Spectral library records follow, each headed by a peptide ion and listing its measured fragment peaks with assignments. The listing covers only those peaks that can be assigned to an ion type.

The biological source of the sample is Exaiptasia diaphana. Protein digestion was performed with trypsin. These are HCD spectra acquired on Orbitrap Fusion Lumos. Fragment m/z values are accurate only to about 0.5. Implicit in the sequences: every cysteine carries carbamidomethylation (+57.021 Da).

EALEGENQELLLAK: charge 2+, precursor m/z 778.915
129.1   58 y1-H2O
147.2   40 y1
173.1   39 a2
183.1   33 b2-H2O
200.1   16 y2-H2O
201.2   100 b2
218.2   49 y2
296.2   29 b3-H2O
314.1   32 b3
331.2   43 y3
444.3   35 y4
557.3   21 y5
686.3   25 y6
814.4   17 y7
928.4   41 y8
929.4   27 y8 isotope
982.3   19 b9-H2O
1057.4   17 y9
1058.4   14 y9 isotope
1097.5   18 y10-NH3
1114.5   95 y10
1115.5   69 y10 isotope
1243.5   34 y11
1244.5   30 y11 isotope
Posterior probability: 0.99